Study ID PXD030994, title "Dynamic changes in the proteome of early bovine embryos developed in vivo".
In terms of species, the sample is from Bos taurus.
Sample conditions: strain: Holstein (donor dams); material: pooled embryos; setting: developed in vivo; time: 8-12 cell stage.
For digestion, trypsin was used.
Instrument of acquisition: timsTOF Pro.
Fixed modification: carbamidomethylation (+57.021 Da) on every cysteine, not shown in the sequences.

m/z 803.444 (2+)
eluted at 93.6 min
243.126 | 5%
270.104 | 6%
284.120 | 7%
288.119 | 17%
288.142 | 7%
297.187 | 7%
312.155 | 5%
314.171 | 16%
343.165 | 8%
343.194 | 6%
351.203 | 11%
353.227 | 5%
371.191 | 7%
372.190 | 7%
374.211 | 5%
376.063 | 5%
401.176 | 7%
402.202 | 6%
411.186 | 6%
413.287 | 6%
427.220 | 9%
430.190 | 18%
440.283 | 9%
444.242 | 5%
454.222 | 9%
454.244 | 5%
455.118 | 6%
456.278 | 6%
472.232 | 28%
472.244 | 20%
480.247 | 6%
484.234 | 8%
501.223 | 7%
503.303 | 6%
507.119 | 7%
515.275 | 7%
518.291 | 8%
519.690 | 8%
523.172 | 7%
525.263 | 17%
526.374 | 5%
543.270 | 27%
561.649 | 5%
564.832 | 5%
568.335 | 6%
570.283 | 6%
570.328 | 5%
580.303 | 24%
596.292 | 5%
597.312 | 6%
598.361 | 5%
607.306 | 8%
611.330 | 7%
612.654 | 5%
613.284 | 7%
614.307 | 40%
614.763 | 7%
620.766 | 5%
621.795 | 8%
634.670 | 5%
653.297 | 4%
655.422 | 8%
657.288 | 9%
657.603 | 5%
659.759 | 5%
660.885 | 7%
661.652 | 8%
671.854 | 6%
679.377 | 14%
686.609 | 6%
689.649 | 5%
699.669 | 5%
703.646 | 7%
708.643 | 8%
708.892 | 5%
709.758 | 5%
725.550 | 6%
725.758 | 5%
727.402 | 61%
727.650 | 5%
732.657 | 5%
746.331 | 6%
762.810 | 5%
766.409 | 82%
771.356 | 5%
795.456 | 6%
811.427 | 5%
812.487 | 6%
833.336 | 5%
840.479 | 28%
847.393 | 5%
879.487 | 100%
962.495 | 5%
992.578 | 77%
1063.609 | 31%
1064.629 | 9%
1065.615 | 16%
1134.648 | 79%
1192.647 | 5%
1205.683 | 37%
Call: SAELAAALLSVYLER
P(correct): 99%
Modified residues: none; Monoisotopic mass: 1604.8774 Da; Matched intensity: 56%; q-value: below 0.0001; Neutral mass: 1604.873 Da; Residues whose order the peaks leave open: S1-E3, Y12-R15
Explained peaks: y7 at 879.487; y6 at 766.409; y10 at 1134.648; y8 at 992.578; b8 at 727.402; b7 at 614.307; y11 at 1205.683; y9 at 1063.609; b9 at 840.479; b6 at 543.270; y4 at 580.303; b5 at 472.244; b3 at 288.119; b6-H2O at 525.263; internal-AEL at 314.171; y5 at 679.377; b5-H2O at 454.222; b3-H2O at 270.104; a9 at 812.487; a5 at 444.242